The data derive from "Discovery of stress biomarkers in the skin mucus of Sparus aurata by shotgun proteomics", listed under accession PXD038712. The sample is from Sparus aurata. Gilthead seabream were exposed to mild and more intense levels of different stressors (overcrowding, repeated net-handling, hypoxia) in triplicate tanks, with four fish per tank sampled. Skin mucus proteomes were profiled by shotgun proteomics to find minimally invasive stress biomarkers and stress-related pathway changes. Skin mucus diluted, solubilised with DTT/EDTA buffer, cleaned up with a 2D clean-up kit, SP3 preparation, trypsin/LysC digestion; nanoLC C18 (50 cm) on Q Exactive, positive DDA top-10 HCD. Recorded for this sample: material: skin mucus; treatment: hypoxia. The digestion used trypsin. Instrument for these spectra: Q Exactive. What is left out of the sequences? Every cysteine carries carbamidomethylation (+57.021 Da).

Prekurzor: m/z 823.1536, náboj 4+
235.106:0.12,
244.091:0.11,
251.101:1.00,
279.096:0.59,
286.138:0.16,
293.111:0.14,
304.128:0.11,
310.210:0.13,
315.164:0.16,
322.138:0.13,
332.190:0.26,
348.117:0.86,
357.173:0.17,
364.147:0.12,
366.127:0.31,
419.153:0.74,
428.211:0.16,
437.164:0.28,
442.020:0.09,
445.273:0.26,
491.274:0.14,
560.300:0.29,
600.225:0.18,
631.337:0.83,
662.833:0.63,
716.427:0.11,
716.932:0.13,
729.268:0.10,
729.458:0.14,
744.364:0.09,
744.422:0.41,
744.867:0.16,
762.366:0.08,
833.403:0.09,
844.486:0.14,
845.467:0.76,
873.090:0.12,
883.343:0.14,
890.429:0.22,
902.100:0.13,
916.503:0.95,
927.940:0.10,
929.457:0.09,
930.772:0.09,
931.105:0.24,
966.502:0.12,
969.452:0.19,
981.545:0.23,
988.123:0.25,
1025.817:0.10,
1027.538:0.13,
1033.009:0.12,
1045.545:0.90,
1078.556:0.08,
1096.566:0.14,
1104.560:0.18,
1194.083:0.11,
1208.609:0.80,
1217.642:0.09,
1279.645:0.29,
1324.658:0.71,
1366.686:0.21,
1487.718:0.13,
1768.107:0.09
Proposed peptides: {"LTLGDSSTEDDAKVEQLYPMDHDQSIILR": 0.90}
Modified residues: none; Chemical formula: C140H225N37O52S; Calculated monoisotopic mass: 3288.5820 Da; Precursor mass error: +1.0 ppm; Bonds covered: 11 of 28; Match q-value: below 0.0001; From protein: Serpin peptidase inhibitor, clade G (C1 inhibitor), member 1 (serping1, A0A671X2S7); Precursor neutral mass: 3288.585 Da; Residues the ladder does not order: L1-T2, G4-D5, S6-D11, A12-V14, E15-L17, P19-M20, Q24-R29
Labelled peaks:
235.106:0.12 "unknown",
244.091:0.11 "unknown",
251.101:1.00 "unknown",
279.096:0.59 "unknown",
286.138:0.16 "unknown",
293.111:0.14 "unknown",
304.128:0.11 "unknown",
310.210:0.13 "b3-H2O",
315.164:0.16 "unknown",
322.138:0.13 "unknown",
332.190:0.26 "unknown",
348.117:0.86 "unknown",
357.173:0.17 "unknown",
364.147:0.12 "unknown",
366.127:0.31 "unknown",
419.153:0.74 "unknown",
428.211:0.16 "unknown",
437.164:0.28 "unknown",
442.020:0.09 "unknown",
445.273:0.26 "unknown",
491.274:0.14 "y8^2+",
560.300:0.29 "unknown",
600.225:0.18 "unknown",
631.337:0.83 "unknown",
662.833:0.63 "y11^2+",
716.427:0.11 "unknown",
716.932:0.13 "unknown",
729.268:0.10 "unknown",
729.458:0.14 "y6",
744.364:0.09 "y12^2+",
744.422:0.41 "unknown",
744.867:0.16 "y12^2+ iso1",
762.366:0.08 "unknown",
833.403:0.09 "unknown",
844.486:0.14 "y7",
845.467:0.76 "unknown",
873.090:0.12 "unknown",
883.343:0.14 "unknown",
890.429:0.22 "unknown",
902.100:0.13 "unknown",
916.503:0.95 "unknown",
927.940:0.10 "unknown",
929.457:0.09 "y15^2+",
930.772:0.09 "y24^3+",
931.105:0.24 "y24^3+ iso1",
966.502:0.12 "unknown",
969.452:0.19 "unknown",
981.545:0.23 "y8",
988.123:0.25 "y26^3+",
1025.817:0.10 "y27^3+",
1027.538:0.13 "unknown",
1033.009:0.12 "unknown",
1045.545:0.90 "unknown",
1078.556:0.08 "y18^2+",
1096.566:0.14 "y9",
1104.560:0.18 "unknown",
1194.083:0.11 "unknown",
1208.609:0.80 "unknown",
1217.642:0.09 "unknown",
1279.645:0.29 "unknown",
1324.658:0.71 "y11",
1366.686:0.21 "unknown",
1487.718:0.13 "y12",
1768.107:0.09 "unknown"